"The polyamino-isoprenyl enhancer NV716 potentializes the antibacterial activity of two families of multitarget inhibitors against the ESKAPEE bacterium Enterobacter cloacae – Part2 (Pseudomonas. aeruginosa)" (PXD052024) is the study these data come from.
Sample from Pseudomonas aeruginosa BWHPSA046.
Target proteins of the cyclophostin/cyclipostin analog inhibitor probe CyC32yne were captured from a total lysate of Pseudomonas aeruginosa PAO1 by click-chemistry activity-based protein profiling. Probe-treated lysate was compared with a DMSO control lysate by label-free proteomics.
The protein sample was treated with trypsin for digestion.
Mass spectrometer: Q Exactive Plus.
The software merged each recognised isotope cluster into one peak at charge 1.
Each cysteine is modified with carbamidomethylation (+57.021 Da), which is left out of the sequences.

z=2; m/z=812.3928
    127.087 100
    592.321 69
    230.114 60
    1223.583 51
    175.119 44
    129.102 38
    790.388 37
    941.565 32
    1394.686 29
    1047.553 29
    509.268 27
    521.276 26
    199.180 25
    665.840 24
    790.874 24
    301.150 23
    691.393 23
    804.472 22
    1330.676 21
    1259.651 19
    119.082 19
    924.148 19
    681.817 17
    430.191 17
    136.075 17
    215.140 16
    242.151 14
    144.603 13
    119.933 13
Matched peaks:
ion	m/z
y1 +R	175.119
y5	521.276
y6 +A	592.321
y7 +V	691.393
y8 +L	804.472
y10 +DQ	1047.553
y13 +AEM(ox)	1394.686
b2 +TQ	230.114
b3 +A	301.150
b4 +E	430.191
y13-64	1330.676
internal VAA	242.151
Peptide call: TQAEM(ox)DQLVAAAGFR
Certainty: firm, 99%
PTMs: oxidation on M5
Chemical formula: C68H110N20O24S
Error: -0.7 ppm
Matched intensity: 43%
Measured neutral mass: 1622.771 Da
Stretches of unproven order: T1-Q2, D6-Q7, A11-F14